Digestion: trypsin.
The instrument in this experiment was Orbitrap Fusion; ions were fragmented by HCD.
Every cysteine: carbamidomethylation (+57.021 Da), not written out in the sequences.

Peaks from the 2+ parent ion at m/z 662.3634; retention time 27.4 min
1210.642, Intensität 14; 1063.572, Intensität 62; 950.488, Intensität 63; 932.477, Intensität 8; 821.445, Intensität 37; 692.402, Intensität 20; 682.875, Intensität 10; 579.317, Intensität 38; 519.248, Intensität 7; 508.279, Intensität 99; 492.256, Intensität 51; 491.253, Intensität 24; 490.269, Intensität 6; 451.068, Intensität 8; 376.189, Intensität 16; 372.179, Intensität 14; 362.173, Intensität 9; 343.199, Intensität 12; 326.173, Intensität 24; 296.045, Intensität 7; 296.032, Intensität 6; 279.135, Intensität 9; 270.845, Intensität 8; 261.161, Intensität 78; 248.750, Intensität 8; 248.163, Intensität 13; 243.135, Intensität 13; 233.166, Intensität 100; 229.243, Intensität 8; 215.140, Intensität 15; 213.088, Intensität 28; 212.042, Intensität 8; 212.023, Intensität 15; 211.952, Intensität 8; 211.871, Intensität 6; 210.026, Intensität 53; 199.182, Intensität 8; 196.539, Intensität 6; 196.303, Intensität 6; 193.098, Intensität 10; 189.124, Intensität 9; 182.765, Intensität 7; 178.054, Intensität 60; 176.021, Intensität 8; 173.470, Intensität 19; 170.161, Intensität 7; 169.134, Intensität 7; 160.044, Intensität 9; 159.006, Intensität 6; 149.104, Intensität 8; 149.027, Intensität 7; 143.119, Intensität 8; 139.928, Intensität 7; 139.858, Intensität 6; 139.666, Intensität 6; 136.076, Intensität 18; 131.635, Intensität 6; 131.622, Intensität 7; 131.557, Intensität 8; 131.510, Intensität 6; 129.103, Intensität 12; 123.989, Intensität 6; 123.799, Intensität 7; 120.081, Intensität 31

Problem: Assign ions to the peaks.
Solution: 120.08 (immonium F), 129.10 (y1-H2O), 136.08 (immonium Y), 215.14 (int(IE-CO)), 233.17 (a2), 243.14 (int(IE)), 248.16 (y2), 261.16 (b2), 362.17 (int(PYT)), 372.18 (int(IEE)), 490.27 (y4-H2O), 491.25 (y4-NH3), 508.28 (y4), 519.25 (int(FIEE)), 579.32 (y5), 692.40 (y6), 821.45 (y7), 932.48 (y8-H2O), 950.49 (y8), 1063.57 (y9), 1210.64 (y10)

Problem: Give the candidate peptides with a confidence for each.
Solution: IFIEEIAPYTK
Confidence: 99%